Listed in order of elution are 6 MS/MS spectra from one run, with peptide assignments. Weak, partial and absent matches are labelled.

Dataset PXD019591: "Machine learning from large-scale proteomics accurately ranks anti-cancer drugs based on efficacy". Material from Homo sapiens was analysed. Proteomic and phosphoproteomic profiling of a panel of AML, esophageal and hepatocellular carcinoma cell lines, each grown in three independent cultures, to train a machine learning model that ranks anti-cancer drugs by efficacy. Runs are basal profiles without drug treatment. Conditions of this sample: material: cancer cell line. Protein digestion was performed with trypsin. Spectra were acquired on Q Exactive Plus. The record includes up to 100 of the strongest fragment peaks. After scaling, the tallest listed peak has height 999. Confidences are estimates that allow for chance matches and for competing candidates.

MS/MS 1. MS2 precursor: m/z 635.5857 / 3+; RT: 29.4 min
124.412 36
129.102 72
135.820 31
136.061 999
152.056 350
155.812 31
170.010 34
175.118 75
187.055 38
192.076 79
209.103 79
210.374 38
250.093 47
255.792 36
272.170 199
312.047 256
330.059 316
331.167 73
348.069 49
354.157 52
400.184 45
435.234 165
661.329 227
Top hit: HAYEGSSSGNSS(ph)PEYPR, 50%; or HAYEGSSSGNS(ph)SPEYPR, 15%; or HAYEGSS(ph)SGNSSPEYPR, 5%; or HAYEGSSS(ph)GNSSPEYPR, 5%
Localization is not certain.
Peak assignments for the leading candidate: y1 at 175.118, b2 at 209.103, y2 at 272.170, y5^2 at 331.167, b3-18 at 354.157, y3 at 435.234, y5 at 661.329

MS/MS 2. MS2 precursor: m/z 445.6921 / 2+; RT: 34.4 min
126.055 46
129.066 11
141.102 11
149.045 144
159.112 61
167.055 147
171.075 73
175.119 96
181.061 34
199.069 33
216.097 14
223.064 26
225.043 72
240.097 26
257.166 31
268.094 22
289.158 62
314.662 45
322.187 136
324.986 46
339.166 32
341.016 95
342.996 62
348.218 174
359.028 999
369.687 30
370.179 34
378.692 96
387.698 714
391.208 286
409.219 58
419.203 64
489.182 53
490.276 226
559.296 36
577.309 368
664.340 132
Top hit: QSSVS(ph)FR, 95%
Chemical formula: C34H56N11O15P
Organism: Homo sapiens
Order taken from the database: Q1-S2, S3-V4
Peak assignments: y1 at 175.119, b2-17 at 199.069, b2 at 216.097, y5-98^2 at 289.158, y2 at 322.187, y3-98 at 391.208, y3 at 489.182, y4-98 at 490.276, y5-98 at 577.309, y6-98 at 664.340

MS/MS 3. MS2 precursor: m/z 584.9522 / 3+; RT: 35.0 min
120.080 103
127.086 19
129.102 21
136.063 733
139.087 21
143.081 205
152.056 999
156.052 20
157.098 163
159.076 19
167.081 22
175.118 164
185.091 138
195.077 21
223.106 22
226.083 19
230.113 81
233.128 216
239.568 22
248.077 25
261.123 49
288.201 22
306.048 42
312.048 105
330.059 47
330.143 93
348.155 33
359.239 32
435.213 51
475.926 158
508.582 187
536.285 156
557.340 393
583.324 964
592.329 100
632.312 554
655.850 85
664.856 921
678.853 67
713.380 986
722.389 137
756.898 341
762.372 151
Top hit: AASPYSQRPAS(ph)PTAIR, 95%
Chemical formula: C72H118N23O26P
Organism: Homo sapiens
Order taken from the database: P4-Y5, S6-S11, P12-T13
Peak assignments: b2 at 143.081, SP-28 internal at 157.098, AS internal at 159.076, SP-18 internal at 167.081, y1 at 175.118, SP internal at 185.091, b3 at 230.113, PY-28 internal at 233.128, PY internal at 261.123, y2 at 288.201, SPY-18 internal at 330.143, SPY internal at 348.155, y3 at 359.239, y13^3 at 508.582, y5 at 557.340, y11-98^2 at 583.324, y11^2 at 632.312, y12-98^2 at 664.856, y13-98^2 at 713.380, y14-98^2 at 756.898, y13^2 at 762.372

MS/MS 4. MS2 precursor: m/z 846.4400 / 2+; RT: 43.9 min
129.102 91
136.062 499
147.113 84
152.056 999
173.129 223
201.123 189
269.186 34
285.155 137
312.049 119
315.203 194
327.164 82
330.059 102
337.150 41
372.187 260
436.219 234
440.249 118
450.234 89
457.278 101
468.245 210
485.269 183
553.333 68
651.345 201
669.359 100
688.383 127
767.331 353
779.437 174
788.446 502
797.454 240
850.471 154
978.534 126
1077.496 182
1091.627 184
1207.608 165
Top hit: SLGNILQAKPTSS(ph)PAK, 60%; or SLGNILQAKPTS(ph)SPAK, 20%; or SLGNILQAKPT(ph)SSPAK, 10%
Localization is not certain.
Organism: Homo sapiens
Peak assignments for the leading candidate: y1-18 at 129.102, y1 at 147.113, a2 at 173.129, b2 at 201.123, LGN internal at 285.155, y3 at 315.203, b4 at 372.187, a5 at 457.278, b5-17 at 468.245, b5 at 485.269, y7-98 at 669.359, y7 at 767.331, b8-18 at 779.437, b8 at 797.454, y10-17 at 1077.496, y11 at 1207.608

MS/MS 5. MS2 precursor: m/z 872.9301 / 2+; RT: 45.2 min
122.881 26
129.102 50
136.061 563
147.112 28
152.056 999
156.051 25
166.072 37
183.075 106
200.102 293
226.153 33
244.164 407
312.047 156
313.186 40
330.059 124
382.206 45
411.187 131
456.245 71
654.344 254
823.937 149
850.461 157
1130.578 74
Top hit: AQLSVQTS(ph)PVPTPDPK, 70%; or AQLSVQT(ph)SPVPTPDPK, 15%; or AQLS(ph)VQTSPVPTPDPK, 5%
Localization is not certain.
Organism: Homo sapiens
Peak assignments for the leading candidate: y1-18 at 129.102, y1 at 147.112, b2-17 at 183.075, b2 at 200.102, y2-18 at 226.153, y2 at 244.164, b3 at 313.186, b4-18 at 382.206, PTPD internal at 411.187, y4 at 456.245, y6 at 654.344, precursor-98^2 at 823.937, y8 at 850.461

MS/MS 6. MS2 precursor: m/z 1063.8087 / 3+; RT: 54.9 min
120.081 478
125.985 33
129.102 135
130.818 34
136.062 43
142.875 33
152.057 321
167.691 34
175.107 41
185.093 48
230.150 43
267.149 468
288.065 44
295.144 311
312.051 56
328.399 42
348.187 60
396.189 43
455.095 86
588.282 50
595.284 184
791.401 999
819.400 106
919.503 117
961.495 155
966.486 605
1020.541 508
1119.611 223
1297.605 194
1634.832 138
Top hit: FFTTGSDS(ph)ESESSLSGEELVTKPVGGNYGK, 25%; or FFTTGS(ph)DSESESSLSGEELVTKPVGGNYGK, 25%; or FFTTGSDSES(ph)ESSLSGEELVTKPVGGNYGK, 20%; or FFTT(ph)GSDSESESSLSGEELVTKPVGGNYGK, 10%
Localization is not certain.
Peak assignments for the leading candidate: F immonium at 120.081, y1-18 at 129.102, TK internal at 230.150, a2 at 267.149, b2 at 295.144, b3 at 396.189, y6 at 595.284, y8 at 791.401, y9 at 919.503, y19^2 at 961.495, y10 at 1020.541, y11 at 1119.611, y16 at 1634.832